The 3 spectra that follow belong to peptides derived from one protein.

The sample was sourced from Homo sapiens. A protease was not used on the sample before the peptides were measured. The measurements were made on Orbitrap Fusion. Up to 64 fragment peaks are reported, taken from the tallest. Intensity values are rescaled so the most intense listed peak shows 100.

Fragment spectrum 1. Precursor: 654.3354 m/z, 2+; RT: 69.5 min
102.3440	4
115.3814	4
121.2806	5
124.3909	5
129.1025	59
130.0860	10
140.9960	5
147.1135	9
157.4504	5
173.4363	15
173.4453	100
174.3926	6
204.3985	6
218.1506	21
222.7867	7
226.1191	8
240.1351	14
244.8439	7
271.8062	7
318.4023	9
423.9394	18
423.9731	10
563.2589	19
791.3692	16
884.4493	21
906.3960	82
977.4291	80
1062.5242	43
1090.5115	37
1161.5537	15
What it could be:
#1 RQYDIDDAIAK (high)
Peaks accounted for:
m/z 906.3960: b7
m/z 977.4291: b8
m/z 129.1025: y1-H2O
m/z 1062.5242: a9
m/z 1090.5115: b9
m/z 218.1506: y2
m/z 563.2589: b4
m/z 791.3692: b6
m/z 1161.5537: b10
m/z 130.0860: y1-NH3
m/z 147.1135: y1

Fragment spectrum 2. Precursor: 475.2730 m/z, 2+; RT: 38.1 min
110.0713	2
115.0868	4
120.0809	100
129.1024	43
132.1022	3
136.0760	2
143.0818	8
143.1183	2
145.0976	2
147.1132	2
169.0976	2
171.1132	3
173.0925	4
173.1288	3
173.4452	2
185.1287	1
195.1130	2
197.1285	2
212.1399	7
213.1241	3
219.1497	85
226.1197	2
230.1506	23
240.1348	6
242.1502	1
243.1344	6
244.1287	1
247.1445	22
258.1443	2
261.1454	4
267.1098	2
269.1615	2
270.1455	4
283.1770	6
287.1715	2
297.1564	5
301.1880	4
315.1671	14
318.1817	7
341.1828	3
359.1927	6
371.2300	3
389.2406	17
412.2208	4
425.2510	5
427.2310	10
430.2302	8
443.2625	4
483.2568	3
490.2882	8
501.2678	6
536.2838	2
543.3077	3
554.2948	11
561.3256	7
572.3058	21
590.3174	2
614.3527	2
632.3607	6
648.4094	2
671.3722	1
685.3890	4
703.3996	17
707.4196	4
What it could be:
#1 FVAAATKEL (high)
Peaks accounted for:
m/z 120.0809: imm. F
m/z 219.1497: a2
m/z 230.1506: internal-TK
m/z 247.1445: b2
m/z 389.2406: y3
m/z 703.3996: y7
m/z 315.1671: internal-AAAT
m/z 430.2302: internal-ATKE
m/z 490.2882: y4
m/z 143.0818: internal-AA
m/z 212.1399: internal-TK-H2O
m/z 561.3256: y5
m/z 318.1817: b3
m/z 283.1770: internal-ATK-H2O
m/z 240.1348: internal-KE-H2O
m/z 632.3607: y6
m/z 243.1344: y2-H2O
m/z 359.1927: internal-TKE
m/z 173.0925: internal-AT
m/z 301.1880: internal-ATK
m/z 685.3890: y7-H2O
m/z 261.1454: y2
m/z 115.0868: internal-AA-CO
m/z 371.2300: y3-H2O
m/z 341.1828: internal-TKE-H2O
m/z 132.1022: y1
m/z 171.1132: internal-VA
m/z 226.1197: internal-AAT-H2O
m/z 614.3527: y6-H2O
m/z 143.1183: internal-VA-CO
m/z 258.1443: internal-KE
m/z 145.0976: internal-AT-CO
m/z 242.1502: internal-VAA
m/z 244.1287: internal-AAT

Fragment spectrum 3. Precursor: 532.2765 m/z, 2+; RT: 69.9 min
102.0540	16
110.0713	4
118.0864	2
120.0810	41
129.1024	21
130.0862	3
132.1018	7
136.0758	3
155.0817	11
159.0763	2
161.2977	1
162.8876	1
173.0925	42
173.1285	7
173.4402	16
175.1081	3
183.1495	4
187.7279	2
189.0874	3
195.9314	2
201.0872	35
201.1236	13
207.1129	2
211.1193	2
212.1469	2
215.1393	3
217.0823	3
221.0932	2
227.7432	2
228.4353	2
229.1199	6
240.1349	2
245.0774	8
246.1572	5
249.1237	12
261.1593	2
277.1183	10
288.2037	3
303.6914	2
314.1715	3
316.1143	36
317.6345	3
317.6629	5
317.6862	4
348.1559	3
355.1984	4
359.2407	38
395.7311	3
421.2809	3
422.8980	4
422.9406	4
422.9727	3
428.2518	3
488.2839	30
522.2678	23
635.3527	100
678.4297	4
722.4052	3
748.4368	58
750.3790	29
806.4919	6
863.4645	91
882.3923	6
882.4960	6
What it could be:
#1 AEDLFEARI (high)
Peaks accounted for:
m/z 635.3527: y5
m/z 863.4645: y7
m/z 748.4368: y6
m/z 173.0925: a2
m/z 120.0810: imm. F
m/z 359.2407: y3
m/z 316.1143: b3
m/z 201.0872: b2
m/z 488.2839: y4
m/z 102.0540: imm. E
m/z 201.1236: internal-DL-CO
m/z 249.1237: internal-FE-CO
m/z 277.1183: internal-FE
m/z 245.0774: internal-ED
m/z 132.1018: y1
m/z 229.1199: internal-DL
m/z 348.1559: internal-FEA
m/z 217.0823: internal-ED-CO
m/z 288.2037: y2
m/z 261.1593: internal-LF

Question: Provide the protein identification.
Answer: Plectin (PLEC, Q15149).